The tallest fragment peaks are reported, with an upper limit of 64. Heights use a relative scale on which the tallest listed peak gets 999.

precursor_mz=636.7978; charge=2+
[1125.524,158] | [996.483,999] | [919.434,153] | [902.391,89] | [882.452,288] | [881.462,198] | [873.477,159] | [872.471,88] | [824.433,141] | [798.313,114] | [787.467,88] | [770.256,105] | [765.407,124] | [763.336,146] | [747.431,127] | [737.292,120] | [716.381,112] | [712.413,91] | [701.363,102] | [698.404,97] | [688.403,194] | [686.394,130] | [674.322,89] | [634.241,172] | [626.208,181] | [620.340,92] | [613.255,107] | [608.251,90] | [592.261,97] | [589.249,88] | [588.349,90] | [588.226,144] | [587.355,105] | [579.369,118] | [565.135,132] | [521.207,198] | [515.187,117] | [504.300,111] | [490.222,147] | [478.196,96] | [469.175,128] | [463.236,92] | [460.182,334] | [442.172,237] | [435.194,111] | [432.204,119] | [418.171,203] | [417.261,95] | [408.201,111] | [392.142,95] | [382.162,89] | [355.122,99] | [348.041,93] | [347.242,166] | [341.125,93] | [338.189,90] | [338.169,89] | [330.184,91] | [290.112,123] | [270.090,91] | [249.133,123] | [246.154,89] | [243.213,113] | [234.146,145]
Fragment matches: y2 (234.146) | y5-H2O (620.340) | b6 (798.313) | y6 (824.433) | y7 (881.462) | y8 (996.483) | y9 (1125.524)
Candidate: FEDGWYQISK [near certain]
Mods: none
Molecular formula: C60H81N13O18
Mass error: -0.9 ppm
Share of listed intensity explained: 21%
Cleavages seen: 6 of 9
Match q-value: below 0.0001
Protein match: Conserved oligomeric Golgi complex subunit 5 (cog5, O42962)
Protein positions: 285-294
Protein's organism: Schizosaccharomyces pombe
Observed mass: 1271.581 Da
Order taken from the database: W5-Y6, Q7-I8, S9-K10

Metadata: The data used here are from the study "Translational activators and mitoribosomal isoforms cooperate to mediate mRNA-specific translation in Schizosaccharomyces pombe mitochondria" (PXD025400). The analysed material came from Schizosaccharomyces pombe 927. Conditions of this sample: material: mitochondria; extract: anti-cMyc immunoprecipitate. Digestion: trypsin. Measured on timsTOF Pro.